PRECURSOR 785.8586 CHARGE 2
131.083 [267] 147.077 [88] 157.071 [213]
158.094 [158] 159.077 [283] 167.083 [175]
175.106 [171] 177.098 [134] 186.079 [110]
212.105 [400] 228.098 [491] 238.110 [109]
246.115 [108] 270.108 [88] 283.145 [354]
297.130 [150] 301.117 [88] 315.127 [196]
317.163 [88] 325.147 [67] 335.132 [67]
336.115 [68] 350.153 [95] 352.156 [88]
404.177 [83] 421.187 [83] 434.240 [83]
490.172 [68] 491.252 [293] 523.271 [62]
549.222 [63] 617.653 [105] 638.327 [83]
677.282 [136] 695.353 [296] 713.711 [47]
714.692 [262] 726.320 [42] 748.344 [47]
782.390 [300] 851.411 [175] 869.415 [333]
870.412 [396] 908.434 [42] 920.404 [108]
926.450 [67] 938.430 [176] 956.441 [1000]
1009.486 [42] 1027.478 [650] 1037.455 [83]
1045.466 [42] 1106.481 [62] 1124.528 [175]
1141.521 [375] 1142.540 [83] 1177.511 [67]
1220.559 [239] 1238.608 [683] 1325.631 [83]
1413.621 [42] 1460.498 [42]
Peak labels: a2 131.083 | y1-17 158.094 | b2 159.077 | internal PN 212.105 | b3-18 228.098 | b4-18 315.127 | y4 434.240 | y5 491.252 | y6 638.327 | y7 695.353 | y8 782.390 | y9-18 851.411 | y9 869.415 | y10-18 938.430 | y10 956.441 | y11-18 1009.486 | y11 1027.478 | y12 1141.521 | y13-18 1220.559 | y14 1325.631
Matches:
1. SASSPNASSSGFGSATR | 99%
Molecular formula: C62H99N21O27; Matched intensity: 53%; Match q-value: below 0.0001; From protein: Phosphopantothenoylcysteine synthetase/decarboxylase (Cgl1692, Q8NPW9); Location: 169-185; Stretches of unproven order: S1-A2, S4-P5, S14-R17

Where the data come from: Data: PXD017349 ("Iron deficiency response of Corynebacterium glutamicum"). The specimen is from Corynebacterium glutamicum ATCC 13032. Cells disrupted by bead beating; soluble proteins digested in solution with trypsin; ultrafiltered through a 10 kDa filter; nanoLC-MS/MS shotgun (DDA) and SWATH-MS on a TripleTOF 6600. Recorded for this sample: strain: ATCC 13032; genotype: wild type; material: cells; medium: glucose minimal medium; time: late exponential phase; treatment: regular iron; dose: 36 µM iron. Proteins were subjected to digestion with trypsin. The instrument used was TripleTOF 6600.